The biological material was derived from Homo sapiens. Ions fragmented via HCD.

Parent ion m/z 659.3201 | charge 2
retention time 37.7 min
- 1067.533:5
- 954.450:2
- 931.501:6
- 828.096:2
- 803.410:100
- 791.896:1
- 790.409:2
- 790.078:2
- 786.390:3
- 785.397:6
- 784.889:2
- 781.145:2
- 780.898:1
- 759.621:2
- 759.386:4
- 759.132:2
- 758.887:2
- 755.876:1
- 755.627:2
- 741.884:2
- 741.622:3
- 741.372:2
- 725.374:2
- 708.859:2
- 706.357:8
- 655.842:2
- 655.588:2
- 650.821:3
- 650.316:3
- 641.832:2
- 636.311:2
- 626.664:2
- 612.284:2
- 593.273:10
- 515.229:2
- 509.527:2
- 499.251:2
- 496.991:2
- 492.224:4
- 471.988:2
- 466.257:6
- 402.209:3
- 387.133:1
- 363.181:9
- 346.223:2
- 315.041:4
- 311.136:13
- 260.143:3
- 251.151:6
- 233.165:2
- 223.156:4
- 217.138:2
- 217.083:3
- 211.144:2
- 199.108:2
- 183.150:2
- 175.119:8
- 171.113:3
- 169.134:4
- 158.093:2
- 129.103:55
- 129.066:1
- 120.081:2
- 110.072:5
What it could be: {"(-17.03)-QSGMKPLTEGMR": "confident, 99%"}
Error: +3.0 ppm
Share of listed intensity explained: 53%
Protein: Diphthine methyltransferase (DPH7, Q9BTV6)
Protein positions: 393-404
Precursor neutral mass: 1316.626 Da
Peak annotations: 158.09 -> y1-NH3, 175.12 -> y1, 183.15 -> internal PL-CO, 211.14 -> internal PL, 260.14 -> internal MK, 363.18 -> y3, 387.13 -> b4, 402.21 -> y7(2+), 466.26 -> y8(2+), 492.22 -> y4, 515.23 -> b5, 593.27 -> y5, 612.28 -> b6, 650.32 -> p-H2O(2+), 650.82 -> p-H2O(2+)+i, 706.36 -> y6, 725.37 -> b7, 785.40 -> y7-H2O, 786.39 -> y7-NH3, 803.41 -> y7, 931.50 -> y8